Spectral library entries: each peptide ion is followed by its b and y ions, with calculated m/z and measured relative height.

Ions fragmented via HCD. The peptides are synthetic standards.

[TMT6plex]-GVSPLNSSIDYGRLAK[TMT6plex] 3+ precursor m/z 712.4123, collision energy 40
• (287.192 34%) "b1"
• (358.753 2%) "y4++"
• (376.276 44%) "y1"
• (386.260 41%) "b2"
• (387.263 11%) "y5++"
• (447.313 34%) "y2"
• (468.795 100%) "y6++"
• (473.292 60%) "b3"
• (526.309 6%) "y7++"
• (560.397 28%) "y3"
• (582.851 2%) "y8++"
• (626.367 3%) "y9++"
• (669.883 5%) "y10++"
• (683.429 27%) "b5"
• (726.904 7%) "y11++"
• (788.420 8%) "b13++"
• (797.472 18%) "b6"
• (831.972 28%) "y13++"
• (875.488 18%) "y14++"
• (880.481 4%) "b15++"
• (884.504 9%) "b7"
• (925.023 4%) "y15++"
• (936.583 24%) "y6"
• (971.536 13%) "b8"
• (1051.610 9%) "y7"
• (1084.620 4%) "b9"
• (1164.694 4%) "y8"
• (1199.647 25%) "b10"
• (1251.726 7%) "y9"
• (1338.758 9%) "y10"
• (1419.732 2%) "b12"
• (1452.801 7%) "y11"
• (1565.885 3%) "y12"
• (1575.833 2%) "b13"
• (1662.938 5%) "y13"
• (1749.970 2%) "y14"

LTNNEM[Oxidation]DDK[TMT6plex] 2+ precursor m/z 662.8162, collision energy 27
• (215.139 19%) "b2"
• (329.182 11%) "b3"
• (376.276 47%) "y1"
• (441.707 9%) "y5++"
• (443.225 21%) "b4"
• (491.303 48%) "y2"
• (498.729 28%) "y6++"
• (555.750 100%) "y7++"
• (572.267 38%) "b5"
• (606.330 68%) "y3"
• (753.365 80%) "y4"
• (882.408 52%) "y5"
• (996.451 28%) "y6"

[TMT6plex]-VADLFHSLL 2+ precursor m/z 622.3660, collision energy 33
• (132.102 3%) "y1"
• (245.186 5%) "y2"
• (329.239 6%) "b1"
• (332.218 2%) "y3"
• (400.276 2%) "b2"
• (456.761 73%) "b6++"
• (469.277 10%) "y4"
• (500.277 100%) "b7++"
• (515.303 29%) "b3"
• (556.819 17%) "b8++"
• (628.387 33%) "b4"
• (775.455 95%) "b5"
• (912.514 5%) "b6"